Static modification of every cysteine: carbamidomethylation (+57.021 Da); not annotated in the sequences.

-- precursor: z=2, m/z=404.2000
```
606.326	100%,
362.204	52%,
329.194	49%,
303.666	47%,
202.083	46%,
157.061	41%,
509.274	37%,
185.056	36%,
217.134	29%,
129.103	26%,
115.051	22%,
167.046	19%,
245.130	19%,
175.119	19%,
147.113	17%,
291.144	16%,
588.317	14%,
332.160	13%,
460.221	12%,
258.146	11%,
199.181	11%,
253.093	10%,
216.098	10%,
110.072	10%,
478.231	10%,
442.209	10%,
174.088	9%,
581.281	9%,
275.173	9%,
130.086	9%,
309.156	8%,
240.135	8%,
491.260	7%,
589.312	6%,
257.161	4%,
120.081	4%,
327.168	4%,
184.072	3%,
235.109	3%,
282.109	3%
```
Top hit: SNPFSQK
Match confidence: 90%
Next best: none close
Formula: C35H54N10O12; Precursor error: -8.4 ppm; Source protein: Lebercilin (LCA5, Q86VQ0); Position in protein: 567-573; Neutral mass: 806.385 Da; Order not fixed by the main ion series: S1-N2
Assigned peaks:
* 606.33 = y5
* 362.20 = y3
* 303.67 = y5++
* 202.08 = b2
* 509.27 = y4
* 185.06 = b2-NH3
* 217.13 = PF-CO internal
* 129.10 = y1-H2O
* 245.13 = PF internal
* 147.11 = y1
* 588.32 = y5-H2O
* 332.16 = PFS internal
* 460.22 = PFSQ internal
* 258.15 = y2-NH3
* 216.10 = SQ internal
* 174.09 = a2
* 275.17 = y2
* 130.09 = y1-NH3
* 491.26 = y4-H2O
* 257.16 = y2-H2O
* 120.08 = imm F
* 184.07 = b2-H2O
* 235.11 = FS internal
* 282.11 = b3-NH3

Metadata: Source species: Homo sapiens. The protein sample was treated with trypsin for digestion. MS2 fragmentation method: HCD.